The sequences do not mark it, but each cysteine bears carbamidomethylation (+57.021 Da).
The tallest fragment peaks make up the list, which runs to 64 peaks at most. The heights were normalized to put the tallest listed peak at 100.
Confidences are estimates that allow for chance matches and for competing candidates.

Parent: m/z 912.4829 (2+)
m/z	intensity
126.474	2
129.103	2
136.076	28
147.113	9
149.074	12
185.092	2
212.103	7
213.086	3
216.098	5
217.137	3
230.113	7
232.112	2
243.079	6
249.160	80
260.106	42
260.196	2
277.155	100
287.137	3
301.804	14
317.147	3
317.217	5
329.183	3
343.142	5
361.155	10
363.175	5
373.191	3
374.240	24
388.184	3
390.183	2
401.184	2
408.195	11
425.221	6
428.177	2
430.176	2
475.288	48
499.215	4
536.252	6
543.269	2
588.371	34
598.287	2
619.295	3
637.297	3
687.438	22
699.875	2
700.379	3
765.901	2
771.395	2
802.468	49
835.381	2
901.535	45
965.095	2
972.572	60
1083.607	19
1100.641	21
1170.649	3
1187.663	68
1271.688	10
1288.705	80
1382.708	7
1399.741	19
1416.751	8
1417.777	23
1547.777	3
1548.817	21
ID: YLMQTSQAVDVITGGIK
ID confidence: high
Modified residues: none; Formula: C80H134N20O26S; Share of listed intensity explained: 87%; Backbone bonds with an ion: 15 of 16; From protein: Peptidase M20 dimerisation domain-containing protein (SMACR_08404, A0A8S8ZI54); Species: Sordaria macrospora; Measured neutral mass: 1822.951 Da
What each peak is:
mz,ion
147.113,y1
260.196,y2
317.217,y3
374.240,y4
475.288,y5
588.371,y6
687.438,y7
802.468,y8
901.535,y9
972.572,y10
1100.641,y11
1187.663,y12
1288.705,y13
1416.751,y14
277.155,b2
408.195,b3
536.252,b4
637.297,b5
129.103,y1-H2O
1083.607,y11-NH3
1170.649,y12-NH3
1271.688,y13-NH3
1399.741,y14-NH3
699.875,y14-H2O++
700.379,y14-NH3++
765.901,y15-NH3++
390.183,b3-H2O
619.295,b5-H2O
249.160,a2
212.103,int(QT-H2O)
216.098,int(SQ)
230.113,int(QT)
232.112,int(MQ-CO)
260.106,int(MQ)
287.137,int(SQA)
317.147,int(QTS)
329.183,int(ITGG)
343.142,int(MQT-H2O)
361.155,int(MQT)
373.191,int(LMQ)
388.184,int(TSQA)
136.076,immonium Y

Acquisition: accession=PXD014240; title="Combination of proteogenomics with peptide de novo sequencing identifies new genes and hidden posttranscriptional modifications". Derived from Sordaria macrospora. Mycelium ground in liquid nitrogen, buffer extraction, ethanol precipitation, trypsin or GluC digestion; fractionated peptides on Ultimate 3000 nanoLC with Q Exactive HF, or unfractionated on Orbitrap Fusion Lumos for label-free quantification and PRM; PEAKS searches. Recorded for this sample: strain: R19027 (wild type); genotype: wild type; genome: PRJNA391581; material: mycelium; time: 7 days; medium: BMM liquid medium; method: trypsin digestion, pH 8. Proteolysis: trypsin.